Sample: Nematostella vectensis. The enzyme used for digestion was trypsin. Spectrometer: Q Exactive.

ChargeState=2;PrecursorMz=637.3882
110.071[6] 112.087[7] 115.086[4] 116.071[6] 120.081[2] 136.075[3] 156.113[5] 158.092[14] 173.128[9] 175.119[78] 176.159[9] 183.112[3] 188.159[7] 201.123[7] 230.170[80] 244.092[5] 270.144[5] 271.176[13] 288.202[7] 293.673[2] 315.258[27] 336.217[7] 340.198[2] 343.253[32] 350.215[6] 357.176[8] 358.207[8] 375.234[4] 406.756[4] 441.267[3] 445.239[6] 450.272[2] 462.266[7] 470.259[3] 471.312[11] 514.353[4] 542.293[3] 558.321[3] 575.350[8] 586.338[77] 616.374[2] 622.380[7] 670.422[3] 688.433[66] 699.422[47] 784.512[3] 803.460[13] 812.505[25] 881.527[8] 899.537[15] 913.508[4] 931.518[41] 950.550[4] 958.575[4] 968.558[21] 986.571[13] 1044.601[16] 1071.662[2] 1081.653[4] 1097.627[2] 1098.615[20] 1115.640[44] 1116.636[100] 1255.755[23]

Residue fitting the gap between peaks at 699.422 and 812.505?
Between the peaks lies a gap of 113.083, matching leucine or isoleucine (L/I), for which the residue mass is 113.084.

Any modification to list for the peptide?
Yes. To report: a TMT 6/10/11-plex tag on the N-terminus.

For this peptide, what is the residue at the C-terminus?
It is arginine (R).

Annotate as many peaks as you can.
175.12: y1, 288.20: y2, 375.23: y3, 462.27: y4, 575.35: y5, 688.43: y6, 803.46: y7, 931.52: y8, 343.25: b1, 471.31: b2, 586.34: b3, 699.42: b4, 812.51: b5, 899.54: b6, 986.57: b7, 158.09: y1-NH3, 271.18: y2-NH3, 358.21: y3-NH3, 445.24: y4-NH3, 558.32: y5-NH3, 670.42: y6-H2O, 913.51: y8-H2O, 881.53: b6-H2O, 968.56: b7-H2O, 315.26: a1, 784.51: a5, 958.58: a7, 173.13: IS-CO internal, 183.11: IS-H2O internal, 201.12: IS internal, 244.09: QD internal, 357.18: QDI internal, 470.26: QDII internal, 112.09: immonium R-NH3, 230.17: cleaved tag

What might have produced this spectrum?
[TMT6plex]-IQDIISSIR (secure, 99%)

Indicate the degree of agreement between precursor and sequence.
The mass error is +1.1 ppm, as the calculated m/z is 637.3875.